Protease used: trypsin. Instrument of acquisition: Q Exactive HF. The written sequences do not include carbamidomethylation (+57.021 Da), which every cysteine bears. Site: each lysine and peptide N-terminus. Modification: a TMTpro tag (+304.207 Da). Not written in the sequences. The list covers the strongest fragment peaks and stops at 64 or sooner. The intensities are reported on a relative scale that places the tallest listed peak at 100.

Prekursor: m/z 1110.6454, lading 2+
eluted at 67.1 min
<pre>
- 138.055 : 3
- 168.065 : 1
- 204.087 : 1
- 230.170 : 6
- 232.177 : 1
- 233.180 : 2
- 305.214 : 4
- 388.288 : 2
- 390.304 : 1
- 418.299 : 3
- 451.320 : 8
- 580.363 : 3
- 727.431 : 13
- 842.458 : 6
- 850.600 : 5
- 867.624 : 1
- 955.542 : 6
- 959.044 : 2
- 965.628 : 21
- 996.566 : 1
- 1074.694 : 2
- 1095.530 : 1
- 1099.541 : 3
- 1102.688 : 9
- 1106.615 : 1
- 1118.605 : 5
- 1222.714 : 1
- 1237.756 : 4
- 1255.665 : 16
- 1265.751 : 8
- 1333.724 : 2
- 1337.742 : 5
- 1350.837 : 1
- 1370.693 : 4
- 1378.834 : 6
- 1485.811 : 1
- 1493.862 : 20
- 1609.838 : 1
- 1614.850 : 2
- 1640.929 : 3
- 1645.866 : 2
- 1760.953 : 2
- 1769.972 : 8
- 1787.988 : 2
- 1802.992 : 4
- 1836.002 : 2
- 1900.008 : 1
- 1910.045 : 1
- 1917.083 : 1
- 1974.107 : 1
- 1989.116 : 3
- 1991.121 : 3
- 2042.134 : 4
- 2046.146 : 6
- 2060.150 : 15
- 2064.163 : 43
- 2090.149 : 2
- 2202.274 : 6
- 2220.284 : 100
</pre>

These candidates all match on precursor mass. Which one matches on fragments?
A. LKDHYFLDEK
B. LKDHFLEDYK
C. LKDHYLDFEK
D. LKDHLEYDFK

C, i.e. LKDHYLDFEK.

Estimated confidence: 99%
Fragment ions:
- 305.214: cleaved tag
- 390.304: a(1)
- 418.299: b(1)
- 451.320: y(1)
- 580.363: y(2)
- 727.431: y(3)
- 842.458: y(4)
- 850.600: b(2)
- 955.542: y(5)
- 965.628: b(3)
- 1074.694: a(4)
- 1102.688: b(4)
- 1118.605: y(6)
- 1237.756: a(5)
- 1255.665: y(7)
- 1265.751: b(5)
- 1350.837: a(6)
- 1370.693: y(8)
- 1378.834: b(6)
- 1493.862: b(7)
- 1640.929: b(8)
- 1769.972: b(9)
- 1802.992: y(9)
- 2220.284: precursor